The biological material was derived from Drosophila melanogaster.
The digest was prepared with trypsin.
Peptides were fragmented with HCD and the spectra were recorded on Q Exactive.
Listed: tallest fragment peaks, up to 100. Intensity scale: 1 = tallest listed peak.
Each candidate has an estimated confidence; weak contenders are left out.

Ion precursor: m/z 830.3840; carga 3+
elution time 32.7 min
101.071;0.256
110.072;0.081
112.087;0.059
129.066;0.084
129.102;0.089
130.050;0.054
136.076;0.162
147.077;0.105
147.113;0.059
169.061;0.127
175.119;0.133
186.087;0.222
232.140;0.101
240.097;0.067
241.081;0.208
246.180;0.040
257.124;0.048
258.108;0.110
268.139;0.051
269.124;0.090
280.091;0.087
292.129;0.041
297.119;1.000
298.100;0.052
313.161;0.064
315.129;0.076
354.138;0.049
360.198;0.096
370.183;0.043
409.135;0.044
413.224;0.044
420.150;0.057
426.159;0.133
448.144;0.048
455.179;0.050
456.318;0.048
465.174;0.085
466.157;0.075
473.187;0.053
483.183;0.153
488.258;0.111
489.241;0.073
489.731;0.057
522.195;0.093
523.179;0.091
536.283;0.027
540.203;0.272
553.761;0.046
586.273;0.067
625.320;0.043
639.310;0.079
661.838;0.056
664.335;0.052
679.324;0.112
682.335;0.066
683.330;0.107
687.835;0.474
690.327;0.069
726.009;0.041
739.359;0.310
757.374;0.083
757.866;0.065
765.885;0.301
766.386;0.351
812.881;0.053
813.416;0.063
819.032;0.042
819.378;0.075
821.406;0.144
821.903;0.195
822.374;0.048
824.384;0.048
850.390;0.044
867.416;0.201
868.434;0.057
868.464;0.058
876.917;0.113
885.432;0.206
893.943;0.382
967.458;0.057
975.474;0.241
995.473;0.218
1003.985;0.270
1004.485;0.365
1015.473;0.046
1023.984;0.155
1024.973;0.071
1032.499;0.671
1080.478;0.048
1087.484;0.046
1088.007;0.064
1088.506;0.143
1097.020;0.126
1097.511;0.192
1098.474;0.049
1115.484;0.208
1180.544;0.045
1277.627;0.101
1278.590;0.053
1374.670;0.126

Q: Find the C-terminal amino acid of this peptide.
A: Arginine, i.e. R.

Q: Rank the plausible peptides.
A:
1) [-17.0265]-QGQEGGYQQRPPGQQQGGHQQGR (very strong, 99%)

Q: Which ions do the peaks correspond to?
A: 175.119 (y1); 232.140 (y2); 360.198 (y3); 488.258 (y4); 625.320 (y5); 313.161 (y5++); 682.335 (y6); 739.359 (y7); 370.183 (y7++); 867.416 (y8); 995.473 (y9); 1180.544 (y11); 639.310 (y12++); 1374.670 (y13); 687.835 (y13++); 765.885 (y14++); 893.943 (y16++); 975.474 (y17++); 1003.985 (y18++); 1032.499 (y19++); 1097.020 (y20++); 169.061 (b2); 297.119 (b3); 426.159 (b4); 483.183 (b5); 540.203 (b6); 1115.484 (b10); 850.390 (y8-NH3); 489.731 (y9-NH3++); 553.761 (y10-NH3++); 679.324 (y13-NH3++); 757.374 (y14-NH3++); 821.406 (y15-NH3++); 885.432 (y16-NH3++); 1023.984 (y19-NH3++); 1088.007 (y20-H2O++); 1088.506 (y20-NH3++); 280.091 (b3-NH3); 409.135 (b4-NH3); 465.174 (b5-H2O); 466.157 (b5-NH3); 522.195 (b6-H2O); 523.179 (b6-NH3); 269.124 (a3); 1087.484 (a10); 824.384 (precursor-H2O+++); 186.087 (int GQ); 240.097 (int QE-H2O); 257.124 (int QQ); 258.108 (int QE); 292.129 (int YQ); 315.129 (int GQE); 413.224 (int QQR); 101.071 (immonium Q); 110.072 (immonium H); 112.087 (immonium R-NH3); 136.076 (immonium Y); 766.386 (y14++ 13C); 821.903 (y15-NH3++ 13C); 1004.485 (y18++ 13C)